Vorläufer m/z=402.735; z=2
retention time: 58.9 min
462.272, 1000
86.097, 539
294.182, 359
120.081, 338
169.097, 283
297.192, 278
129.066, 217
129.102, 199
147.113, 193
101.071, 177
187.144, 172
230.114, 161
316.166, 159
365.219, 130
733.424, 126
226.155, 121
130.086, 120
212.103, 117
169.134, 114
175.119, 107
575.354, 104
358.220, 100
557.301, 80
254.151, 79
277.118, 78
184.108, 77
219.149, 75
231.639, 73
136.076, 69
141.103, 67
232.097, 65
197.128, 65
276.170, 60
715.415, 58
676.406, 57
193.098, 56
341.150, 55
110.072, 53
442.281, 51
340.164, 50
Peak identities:
86.097,imm L/I
101.071,a2
120.081,imm F
129.066,b2
129.102,y1-H2O
130.086,y1-NH3
141.103,PA-CO internal
147.113,y1
169.097,PA internal
212.103,b3-H2O
230.114,b3
231.639,y4++
276.170,y2-H2O
294.182,y2
316.166,PAF internal
365.219,y3
462.272,y4
575.354,y5
676.406,y6
715.415,y7-H2O
733.424,y7
Interpretation: AGTLPAFK [0.99]
Chemical formula: C38H61N9O10; Monoisotopic mass: 803.4541 Da; Backbone bonds with an ion: 7 of 7; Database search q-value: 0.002; Neutral mass: 803.455 Da; Specificity: one end was not made by the enzyme; Stretches of unproven order: none

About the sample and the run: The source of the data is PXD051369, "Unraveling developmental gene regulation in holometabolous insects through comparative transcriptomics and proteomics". The sample was taken from Bombyx mori. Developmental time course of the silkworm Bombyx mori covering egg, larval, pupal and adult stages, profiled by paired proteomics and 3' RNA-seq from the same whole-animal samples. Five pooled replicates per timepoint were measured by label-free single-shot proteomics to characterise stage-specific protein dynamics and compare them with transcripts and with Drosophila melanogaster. Recorded for this sample: material: whole animal; time: egg, freshly laid (white); stage: egg. The protease used was trypsin. The measurements used Orbitrap Exploris 480 as the mass spectrometer and HCD for fragmentation.